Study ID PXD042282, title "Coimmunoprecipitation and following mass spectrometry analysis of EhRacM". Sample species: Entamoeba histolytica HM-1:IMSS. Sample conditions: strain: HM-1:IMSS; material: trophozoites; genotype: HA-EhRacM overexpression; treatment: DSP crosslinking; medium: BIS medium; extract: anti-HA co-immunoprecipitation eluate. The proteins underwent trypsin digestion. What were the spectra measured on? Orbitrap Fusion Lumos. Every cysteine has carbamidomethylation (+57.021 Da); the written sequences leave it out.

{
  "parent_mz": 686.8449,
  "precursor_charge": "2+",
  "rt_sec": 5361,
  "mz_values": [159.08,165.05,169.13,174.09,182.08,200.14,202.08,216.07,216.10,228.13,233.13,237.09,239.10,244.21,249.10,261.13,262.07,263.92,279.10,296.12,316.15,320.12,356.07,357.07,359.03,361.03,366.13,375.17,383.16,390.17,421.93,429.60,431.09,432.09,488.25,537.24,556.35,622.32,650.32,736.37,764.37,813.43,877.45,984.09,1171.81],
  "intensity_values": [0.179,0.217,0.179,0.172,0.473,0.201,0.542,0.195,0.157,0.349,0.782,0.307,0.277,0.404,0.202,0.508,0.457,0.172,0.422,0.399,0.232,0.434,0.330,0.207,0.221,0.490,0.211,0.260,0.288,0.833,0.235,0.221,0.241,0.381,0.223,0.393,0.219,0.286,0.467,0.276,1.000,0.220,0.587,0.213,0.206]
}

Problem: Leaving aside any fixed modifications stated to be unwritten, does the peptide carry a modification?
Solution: Yes - oxidation on M1.

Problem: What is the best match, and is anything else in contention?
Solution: M[+15.9949]IEFINILSNY (99%)

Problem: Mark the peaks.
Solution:
y1	182.08
y2	296.12
y3	383.16
b2	261.13
b3	390.17
b4	537.24
b5	650.32
b6	764.37
b7	877.45
y2-NH3	279.10
y3-NH3	366.13
a2	233.13
a5	622.32
a6	736.37
int. SN-CO	174.09
int. IN-CO	200.14
int. SN	202.08
int. IN	228.13

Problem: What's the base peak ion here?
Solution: Assignment for m/z 764.37: b6, i.e. the first 6 residues (MIEFIN), charge 1+.